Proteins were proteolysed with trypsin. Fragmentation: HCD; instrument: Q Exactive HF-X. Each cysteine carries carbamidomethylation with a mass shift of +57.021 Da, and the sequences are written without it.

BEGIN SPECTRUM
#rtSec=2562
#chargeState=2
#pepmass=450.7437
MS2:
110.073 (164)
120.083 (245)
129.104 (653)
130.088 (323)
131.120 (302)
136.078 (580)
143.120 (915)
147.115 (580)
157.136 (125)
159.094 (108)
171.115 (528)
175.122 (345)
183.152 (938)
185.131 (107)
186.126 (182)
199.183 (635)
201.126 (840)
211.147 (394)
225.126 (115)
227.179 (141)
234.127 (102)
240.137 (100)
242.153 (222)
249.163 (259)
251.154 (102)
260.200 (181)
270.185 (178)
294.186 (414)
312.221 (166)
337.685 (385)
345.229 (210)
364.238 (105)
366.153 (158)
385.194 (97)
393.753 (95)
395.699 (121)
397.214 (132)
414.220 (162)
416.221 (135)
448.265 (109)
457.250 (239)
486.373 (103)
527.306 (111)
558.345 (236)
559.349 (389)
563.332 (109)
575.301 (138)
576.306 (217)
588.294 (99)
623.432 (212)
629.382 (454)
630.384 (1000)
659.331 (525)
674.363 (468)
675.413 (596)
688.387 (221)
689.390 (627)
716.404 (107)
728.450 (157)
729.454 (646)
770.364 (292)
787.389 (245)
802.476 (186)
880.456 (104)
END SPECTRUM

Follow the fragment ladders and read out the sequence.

Precursor record: m/z 450.7437 | charge 2+ | neutral mass 899.473 Da.

Starting from water plus a proton (19.018), the y series reads from the C-terminus:
y1 147.115: +128.097 = K
y2 294.186: +147.071 = F
y3 457.250: +163.064 = Y
y4 588.294: +131.044 = M
y5 659.331: +71.037 = A
y6 787.389: +128.058 = Q
Delta (MH+ - last y): 113.09 = L/I

With a calculated mass of 899.458 Da, IQAMYFK is the matched peptide. The ladders do not distinguish L from I.

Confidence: 99%
Ions assigned:
- y1 +K, 147.115
- y2 +F, 294.186
- y3 +Y, 457.250
- y4 +M, 588.294
- y5 +A, 659.331
- y6 +Q, 787.389
- b2 +IQ, 242.153
- y1-H2O, 129.104
- y1-NH3, 130.088
- y6-NH3, 770.364
- b2-NH3, 225.126
- int(AMY), 366.153
- immonium F, 120.083
- immonium Y, 136.078